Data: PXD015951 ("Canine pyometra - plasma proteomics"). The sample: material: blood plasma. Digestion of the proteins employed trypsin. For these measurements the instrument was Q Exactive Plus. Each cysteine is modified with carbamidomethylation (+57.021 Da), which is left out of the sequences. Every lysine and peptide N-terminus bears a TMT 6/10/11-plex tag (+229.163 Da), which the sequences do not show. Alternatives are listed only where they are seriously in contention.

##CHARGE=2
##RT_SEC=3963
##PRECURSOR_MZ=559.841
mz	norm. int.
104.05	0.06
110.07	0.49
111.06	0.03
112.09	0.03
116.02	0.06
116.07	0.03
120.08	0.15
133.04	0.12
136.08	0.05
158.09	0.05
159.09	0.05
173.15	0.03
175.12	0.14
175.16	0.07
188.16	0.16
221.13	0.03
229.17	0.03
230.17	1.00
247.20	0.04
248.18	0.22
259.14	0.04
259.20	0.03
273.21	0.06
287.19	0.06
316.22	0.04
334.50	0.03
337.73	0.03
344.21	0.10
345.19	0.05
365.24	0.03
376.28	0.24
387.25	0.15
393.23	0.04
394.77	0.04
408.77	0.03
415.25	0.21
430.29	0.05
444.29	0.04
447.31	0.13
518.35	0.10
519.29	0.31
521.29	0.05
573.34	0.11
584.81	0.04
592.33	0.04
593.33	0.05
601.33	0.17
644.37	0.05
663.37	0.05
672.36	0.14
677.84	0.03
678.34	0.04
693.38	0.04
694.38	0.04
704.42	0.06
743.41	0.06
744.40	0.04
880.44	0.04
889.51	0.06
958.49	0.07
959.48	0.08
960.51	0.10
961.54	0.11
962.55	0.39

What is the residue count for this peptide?
7 residues in total.

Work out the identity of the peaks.
159.09 -> imm W, 230.17 -> whole tag, 259.20 -> a1, 287.19 -> b1, 316.22 -> a2, 344.21 -> b2, 376.28 -> y1, 387.25 -> a3, 415.25 -> b3, 447.31 -> y2, 518.35 -> y3, 573.34 -> a4, 601.33 -> b4, 644.37 -> a5, 672.36 -> b5, 704.42 -> y4, 743.41 -> b6

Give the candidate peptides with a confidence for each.
GGAWAAK (0.99)